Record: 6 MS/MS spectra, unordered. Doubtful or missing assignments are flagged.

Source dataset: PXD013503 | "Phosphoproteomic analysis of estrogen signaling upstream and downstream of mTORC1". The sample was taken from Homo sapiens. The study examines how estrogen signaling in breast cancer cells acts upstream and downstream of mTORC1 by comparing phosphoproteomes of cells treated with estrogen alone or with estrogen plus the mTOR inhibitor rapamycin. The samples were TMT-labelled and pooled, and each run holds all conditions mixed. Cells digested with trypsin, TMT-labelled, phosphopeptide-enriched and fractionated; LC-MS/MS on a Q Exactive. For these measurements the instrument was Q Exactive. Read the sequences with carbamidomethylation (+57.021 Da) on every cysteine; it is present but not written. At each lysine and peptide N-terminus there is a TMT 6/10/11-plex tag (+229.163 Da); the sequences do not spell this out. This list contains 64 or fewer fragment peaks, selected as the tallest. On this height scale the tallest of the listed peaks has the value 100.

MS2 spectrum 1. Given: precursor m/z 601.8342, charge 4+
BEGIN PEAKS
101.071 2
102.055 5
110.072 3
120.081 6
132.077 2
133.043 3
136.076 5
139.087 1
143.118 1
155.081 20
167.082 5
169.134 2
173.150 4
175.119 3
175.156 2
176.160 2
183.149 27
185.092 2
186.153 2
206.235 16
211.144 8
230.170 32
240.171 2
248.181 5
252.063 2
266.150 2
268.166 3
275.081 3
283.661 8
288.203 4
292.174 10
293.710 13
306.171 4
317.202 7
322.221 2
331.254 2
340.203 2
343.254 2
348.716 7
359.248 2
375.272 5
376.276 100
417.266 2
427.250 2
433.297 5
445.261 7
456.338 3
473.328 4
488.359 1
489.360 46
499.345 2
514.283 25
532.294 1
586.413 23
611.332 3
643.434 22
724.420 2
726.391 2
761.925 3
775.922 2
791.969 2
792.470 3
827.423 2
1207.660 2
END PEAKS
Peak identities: 376.276 = y1+; 489.360 = y2+; 586.413 = y3+; 293.710 = y3++; 643.434 = y4+; 322.221 = y4++; 791.969 = y12++; 317.202 = b1+; 445.261 = b2+; 359.248 = y1-NH3+; 427.250 = b2-H2O+; 514.283 = b3-H3PO4+; 611.332 = b4-H3PO4+; 724.420 = b5-H3PO4+; 726.391 = b11-H3PO4++; 775.922 = b12-H3PO4++; 417.266 = a2+; 155.081 = internal GP; 167.082 = internal PS-H2O; 183.149 = internal PI-CO; 185.092 = internal PS; 211.144 = internal PI; 268.166 = internal LGP; 275.081 = internal NC; 101.071 = Q immonium; 133.043 = C(cam) immonium; 230.170 = cleaved tag; 792.470 = y12++ 13C
Assignment: SQS(ph)PINCIRPSVLGPLK, 98%
Molecular formula: C97[13C]8H181N26[15N]2O31PS; Theoretical neutral mass: 2403.3115 Da; Precursor error: -1.6 ppm; Residues the ladder does not order: S3-I5, N6-L13

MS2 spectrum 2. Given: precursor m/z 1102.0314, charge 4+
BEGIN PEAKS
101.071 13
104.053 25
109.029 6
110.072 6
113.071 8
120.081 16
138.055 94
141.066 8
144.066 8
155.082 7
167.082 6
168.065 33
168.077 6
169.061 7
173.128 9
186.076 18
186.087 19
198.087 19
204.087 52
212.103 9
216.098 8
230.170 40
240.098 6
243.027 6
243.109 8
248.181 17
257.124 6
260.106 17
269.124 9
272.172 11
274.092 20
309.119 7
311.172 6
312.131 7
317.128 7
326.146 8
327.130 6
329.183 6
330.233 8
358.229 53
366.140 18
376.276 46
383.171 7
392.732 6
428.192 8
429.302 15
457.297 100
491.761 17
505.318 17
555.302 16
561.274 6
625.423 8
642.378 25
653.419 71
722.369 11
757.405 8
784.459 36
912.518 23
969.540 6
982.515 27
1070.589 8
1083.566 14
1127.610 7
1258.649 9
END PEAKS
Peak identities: nothing assigned
Assignment: none found

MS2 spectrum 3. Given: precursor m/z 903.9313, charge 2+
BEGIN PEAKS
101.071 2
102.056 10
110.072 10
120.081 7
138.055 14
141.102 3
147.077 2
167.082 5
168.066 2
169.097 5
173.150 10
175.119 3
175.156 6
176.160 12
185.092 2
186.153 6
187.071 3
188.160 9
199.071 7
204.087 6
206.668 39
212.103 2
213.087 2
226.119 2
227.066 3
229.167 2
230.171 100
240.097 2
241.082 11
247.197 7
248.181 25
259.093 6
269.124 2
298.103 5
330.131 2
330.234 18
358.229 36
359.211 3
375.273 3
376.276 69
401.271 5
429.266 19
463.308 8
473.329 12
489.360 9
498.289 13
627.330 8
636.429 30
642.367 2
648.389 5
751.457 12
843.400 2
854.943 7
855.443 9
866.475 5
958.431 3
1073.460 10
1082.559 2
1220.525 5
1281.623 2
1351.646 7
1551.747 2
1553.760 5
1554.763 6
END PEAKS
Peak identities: 376.276 = y1+; 489.360 = y2+; 636.429 = y3+; 751.457 = y4+; 866.475 = y5+; 1082.559 = y7+; 358.229 = b1+; 429.266 = b2+; 498.289 = b3-H3PO4+; 627.330 = b4-H3PO4+; 843.400 = b6-H3PO4+; 958.431 = b7-H3PO4+; 1073.460 = b8-H3PO4+; 1220.525 = b9-H3PO4+; 330.234 = a1+; 401.271 = a2+; 854.943 = precursor-H3PO4++; 101.071 = Q immonium; 102.056 = E immonium; 120.081 = F immonium; 230.171 = cleaved tag; 855.443 = precursor-H3PO4++ 13C
Assignment: QAS(ph)ESEDDFIK, 98%
Molecular formula: C69[13C]8H122N15[15N]2O30P; Theoretical neutral mass: 1805.8490 Da; Precursor error: -0.5 ppm; Residues the ladder does not order: S3-E4, S5-E6

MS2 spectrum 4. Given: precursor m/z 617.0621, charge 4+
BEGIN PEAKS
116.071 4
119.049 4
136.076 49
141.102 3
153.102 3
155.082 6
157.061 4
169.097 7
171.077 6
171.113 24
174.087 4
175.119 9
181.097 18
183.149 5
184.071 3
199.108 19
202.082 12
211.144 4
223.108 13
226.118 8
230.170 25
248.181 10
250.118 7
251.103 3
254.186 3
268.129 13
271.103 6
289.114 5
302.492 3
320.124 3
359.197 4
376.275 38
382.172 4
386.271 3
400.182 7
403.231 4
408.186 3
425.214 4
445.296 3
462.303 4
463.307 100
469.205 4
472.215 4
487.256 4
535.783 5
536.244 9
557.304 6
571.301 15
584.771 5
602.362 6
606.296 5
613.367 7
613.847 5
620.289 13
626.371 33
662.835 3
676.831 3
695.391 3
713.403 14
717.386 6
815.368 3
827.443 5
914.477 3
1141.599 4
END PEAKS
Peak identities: 376.275 = y1+; 463.307 = y2+; 626.371 = y3+; 713.403 = y4+; 827.443 = y5+; 914.477 = y6+; 386.271 = b1+; 815.368 = b4+; 408.186 = b4++; 472.215 = b5++; 536.244 = b7++; 584.771 = b8++; 620.289 = b9++; 676.831 = b10++; 445.296 = y2-H2O+; 695.391 = y4-H2O+; 602.362 = b3-H3PO4+; 717.386 = b4-H3PO4+; 359.197 = b4-H3PO4++; 487.256 = b7-H3PO4++; 535.783 = b8-H3PO4++; 1141.599 = b9-H3PO4+; 571.301 = b9-H3PO4++; 141.102 = internal PA-CO; 155.082 = internal GP; 169.097 = internal PA; 171.113 = internal PT-CO; 174.087 = internal SN-CO; 181.097 = internal PT-H2O; 183.149 = internal IP-CO; 184.071 = internal SN-H2O; 199.108 = internal PT; 202.082 = internal SN; 211.144 = internal IP; 223.108 = internal SY-CO; 226.118 = internal AGP; 251.103 = internal SY; 271.103 = internal SNS-H2O; 289.114 = internal SNS; 400.182 = internal PTSN; 136.076 = Y immonium; 230.170 = cleaved tag
Assignment: RFS(ph)DQAGPAIPTSNSYSK via the M+1 peak, 99%
Molecular formula: C99[13C]8H169N26[15N]2O36P; Theoretical neutral mass: 2463.2201 Da; Residues the ladder does not order: F2-D4, A6-G7, P11-T12

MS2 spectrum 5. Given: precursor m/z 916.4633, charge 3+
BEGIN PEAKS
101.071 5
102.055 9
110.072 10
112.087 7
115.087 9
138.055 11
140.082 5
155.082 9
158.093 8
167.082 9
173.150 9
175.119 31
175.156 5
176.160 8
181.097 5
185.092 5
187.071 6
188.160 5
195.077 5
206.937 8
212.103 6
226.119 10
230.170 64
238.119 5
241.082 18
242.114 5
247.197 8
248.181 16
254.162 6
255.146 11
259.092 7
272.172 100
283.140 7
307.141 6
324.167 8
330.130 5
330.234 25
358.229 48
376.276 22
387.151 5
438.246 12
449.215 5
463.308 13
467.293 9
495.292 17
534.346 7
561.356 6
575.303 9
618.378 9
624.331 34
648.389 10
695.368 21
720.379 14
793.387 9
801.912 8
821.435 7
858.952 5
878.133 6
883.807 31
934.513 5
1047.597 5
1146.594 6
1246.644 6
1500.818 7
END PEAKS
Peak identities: 175.119 = y1+; 272.172 = y2+; 358.229 = b1+; 495.292 = b2+; 624.331 = b3+; 695.368 = b4+; 575.303 = b8++; 1246.644 = b9+; 801.912 = b12++; 158.093 = y1-NH3+; 254.162 = y2-H2O+; 255.146 = y2-NH3+; 438.246 = y4-H3PO4+; 720.379 = y7-H3PO4+; 821.435 = y8-H3PO4+; 934.513 = y9-H3PO4+; 1047.597 = y10-H3PO4+; 1500.818 = y14-H3PO4+; 1146.594 = b19-NH3++; 330.234 = a1+; 467.293 = a2+; 883.807 = precursor-H3PO4+++; 155.082 = internal GP; 167.082 = internal PS-H2O; 185.092 = internal PS; 226.119 = internal PQ; 283.140 = internal PQG; 101.071 = Q immonium; 102.055 = E immonium; 110.072 = H immonium; 112.087 = R-NH3 immonium; 230.170 = cleaved tag
Assignment: QHEAPSNRPLNELLTPQGPS(ph)PR, 99%
Molecular formula: C112[13C]4H189N35[15N]O39P; Theoretical neutral mass: 2746.3755 Da; Precursor error: -2.7 ppm; Residues the ladder does not order: P5-R8, L10-E12, L13-S20

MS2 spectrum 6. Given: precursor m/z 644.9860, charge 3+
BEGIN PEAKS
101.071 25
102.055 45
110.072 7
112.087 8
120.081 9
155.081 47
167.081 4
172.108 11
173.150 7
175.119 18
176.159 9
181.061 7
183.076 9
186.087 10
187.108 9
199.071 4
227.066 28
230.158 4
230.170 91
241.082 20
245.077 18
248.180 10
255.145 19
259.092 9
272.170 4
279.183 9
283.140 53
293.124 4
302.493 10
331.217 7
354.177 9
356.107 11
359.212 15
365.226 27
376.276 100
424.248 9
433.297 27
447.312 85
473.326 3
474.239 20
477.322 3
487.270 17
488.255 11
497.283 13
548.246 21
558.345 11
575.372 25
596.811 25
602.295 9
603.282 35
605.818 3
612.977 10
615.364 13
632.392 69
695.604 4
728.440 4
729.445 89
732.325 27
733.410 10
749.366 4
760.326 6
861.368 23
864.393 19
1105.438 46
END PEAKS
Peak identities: 376.276 = y1+; 447.312 = y2+; 575.372 = y3+; 632.392 = y4+; 729.445 = y5+; 365.226 = y5++; 359.212 = b1+; 488.255 = b2+; 603.282 = b3+; 732.325 = b4+; 861.368 = b5+; 1105.438 = b7+; 558.345 = y3-NH3+; 615.364 = y4-NH3+; 331.217 = a1+; 155.081 = internal PG; 186.087 = internal GQ; 227.066 = internal ED-H2O; 241.082 = internal EE-H2O; 245.077 = internal ED; 259.092 = internal EE; 283.140 = internal PGQ; 354.177 = internal PGQA; 101.071 = Q immonium; 102.055 = E immonium; 230.170 = cleaved tag
Assignment: EEDEEEDVPGQAK, 99%
Molecular formula: C75[13C]8H131N17[15N]2O33; Theoretical neutral mass: 1931.9366 Da; Precursor error: -0.2 ppm; Residues the ladder does not order: E6-D7